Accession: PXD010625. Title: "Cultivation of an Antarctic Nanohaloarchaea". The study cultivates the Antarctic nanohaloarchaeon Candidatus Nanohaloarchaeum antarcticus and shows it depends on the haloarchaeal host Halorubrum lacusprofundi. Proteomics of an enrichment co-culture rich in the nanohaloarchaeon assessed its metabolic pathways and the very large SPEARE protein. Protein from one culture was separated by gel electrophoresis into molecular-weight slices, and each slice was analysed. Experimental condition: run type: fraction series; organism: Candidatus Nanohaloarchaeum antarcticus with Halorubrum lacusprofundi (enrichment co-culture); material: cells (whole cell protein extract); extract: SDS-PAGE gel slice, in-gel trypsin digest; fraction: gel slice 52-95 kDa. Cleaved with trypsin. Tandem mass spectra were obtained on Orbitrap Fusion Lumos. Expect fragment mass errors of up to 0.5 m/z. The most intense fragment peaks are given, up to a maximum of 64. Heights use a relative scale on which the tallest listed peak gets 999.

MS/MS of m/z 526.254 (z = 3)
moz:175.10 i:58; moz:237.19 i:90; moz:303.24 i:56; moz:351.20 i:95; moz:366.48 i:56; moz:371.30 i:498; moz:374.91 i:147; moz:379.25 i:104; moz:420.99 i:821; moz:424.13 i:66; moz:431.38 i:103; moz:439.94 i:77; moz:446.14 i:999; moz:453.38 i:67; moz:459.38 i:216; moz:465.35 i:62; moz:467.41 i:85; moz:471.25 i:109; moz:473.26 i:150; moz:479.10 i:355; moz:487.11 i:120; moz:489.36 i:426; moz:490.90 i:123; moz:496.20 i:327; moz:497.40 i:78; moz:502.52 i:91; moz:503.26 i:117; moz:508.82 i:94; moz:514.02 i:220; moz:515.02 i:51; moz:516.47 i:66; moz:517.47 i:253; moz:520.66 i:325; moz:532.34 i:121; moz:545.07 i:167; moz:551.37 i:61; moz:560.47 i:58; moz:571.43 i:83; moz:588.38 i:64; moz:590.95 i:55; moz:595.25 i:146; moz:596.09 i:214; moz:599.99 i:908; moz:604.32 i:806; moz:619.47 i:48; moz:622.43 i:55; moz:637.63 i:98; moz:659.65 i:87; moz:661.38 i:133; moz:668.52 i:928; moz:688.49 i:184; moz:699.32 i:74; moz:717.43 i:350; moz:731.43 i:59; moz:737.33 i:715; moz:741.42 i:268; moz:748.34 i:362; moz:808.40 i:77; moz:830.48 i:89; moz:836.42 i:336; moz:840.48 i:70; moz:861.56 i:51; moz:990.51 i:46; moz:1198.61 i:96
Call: AAVHGDADVHDGGVTR
Confidence: 99%
Molecular formula: C64H101N23O24; Calculated mass: 1575.7390 Da; Intensity explained: 65%; Cleavages seen: 11 of 15; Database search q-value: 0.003; Observed mass: 1575.740 Da; Order not fixed by the main ion series: G12-T15
Matched peaks: 175.10: y1, 351.20: a4, 371.30: y7^2, 379.25: b4, 420.99: y8^2, 446.14: y13^3, 471.25: y5-H2O, 479.10: y14^3, 487.11: b10^2, 489.36: y5, 514.02: y10^2, 520.66: parent-H2O^3, 545.07: b11^2, 551.37: b6, 571.43: y11^2, 590.95: y12-H2O^2, 599.99: y12^2, 604.32: y6, 622.43: b7, 668.52: y13^2, 737.33: b8, 741.42: y7, 836.42: b9, 840.48: y8, 1198.61: y12